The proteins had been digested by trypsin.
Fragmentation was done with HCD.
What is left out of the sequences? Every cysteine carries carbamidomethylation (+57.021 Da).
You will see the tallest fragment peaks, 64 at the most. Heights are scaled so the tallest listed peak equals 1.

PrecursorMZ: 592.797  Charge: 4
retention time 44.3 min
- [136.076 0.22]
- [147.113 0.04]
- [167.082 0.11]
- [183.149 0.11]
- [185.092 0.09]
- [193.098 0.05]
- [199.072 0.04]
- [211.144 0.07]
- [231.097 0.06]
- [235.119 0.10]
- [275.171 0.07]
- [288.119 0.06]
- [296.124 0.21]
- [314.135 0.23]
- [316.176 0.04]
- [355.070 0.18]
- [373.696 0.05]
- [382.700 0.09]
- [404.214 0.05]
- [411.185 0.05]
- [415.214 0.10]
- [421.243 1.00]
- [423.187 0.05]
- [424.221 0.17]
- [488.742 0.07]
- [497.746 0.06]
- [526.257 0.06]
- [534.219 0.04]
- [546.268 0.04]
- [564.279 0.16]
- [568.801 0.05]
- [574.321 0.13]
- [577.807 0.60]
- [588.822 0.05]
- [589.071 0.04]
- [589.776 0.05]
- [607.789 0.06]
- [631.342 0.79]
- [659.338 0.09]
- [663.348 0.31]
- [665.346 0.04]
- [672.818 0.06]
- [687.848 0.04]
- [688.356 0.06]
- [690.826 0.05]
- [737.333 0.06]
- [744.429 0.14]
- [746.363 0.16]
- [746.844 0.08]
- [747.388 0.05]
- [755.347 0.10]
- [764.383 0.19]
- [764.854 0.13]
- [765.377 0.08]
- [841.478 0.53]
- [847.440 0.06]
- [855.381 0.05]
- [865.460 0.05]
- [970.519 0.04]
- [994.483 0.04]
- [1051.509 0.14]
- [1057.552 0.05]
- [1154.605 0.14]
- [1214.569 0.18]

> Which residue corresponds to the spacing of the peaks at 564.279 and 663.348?
Measured gap 99.069 versus residue mass 99.068: a match to valine (V).

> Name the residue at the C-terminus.
Lysine, i.e. K.

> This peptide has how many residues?
Its length is 22 residues.

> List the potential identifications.
#1 PHLSEVTTEGYPSEPLGGLEQK, 0.99

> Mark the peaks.
imm. Y 136.08
y1 147.11
int(PS-H2O) 167.08
int(PL-CO) 183.15
int(PS) 185.09
int(PL) 211.14
int(TE) 231.10
b2 235.12
y2 275.17
int(TEG) 288.12
int(PSE-H2O) 296.12
int(PSE) 314.14
y6²⁺ 316.18
b7-H2O²⁺ 373.70
b7²⁺ 382.70
y3 404.21
int(PSEP) 411.19
y8²⁺ 421.24
b8-H2O²⁺ 424.22
b9-H2O²⁺ 488.74
b9²⁺ 497.75
b10²⁺ 526.26
b5-H2O 546.27
b5 564.28
y11-H2O²⁺ 568.80
y5 574.32
y11²⁺ 577.81
b11²⁺ 607.79
y6 631.34
y12²⁺ 659.34
b6 663.35
y13²⁺ 687.85
b13-H2O²⁺ 690.83
y7 744.43
b14-H2O²⁺ 755.35
y8 841.48
y9 970.52
b9 994.48
b10 1051.51
y10 1057.55
y11 1154.61
b11 1214.57

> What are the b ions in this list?
b2, b5, b6, b7, b9, b10 and b11.

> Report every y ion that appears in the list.
y1, y2, y3, y5, y6, y7, y8, y9, y10, y11, y12 and y13.

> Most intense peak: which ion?
m/z 421.243: y8²⁺, the last 8 residues (PLGGLEQK), charge 2+.

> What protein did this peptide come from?
Protein FAM234B (FAM234B, A2RU67), residues 72 to 93.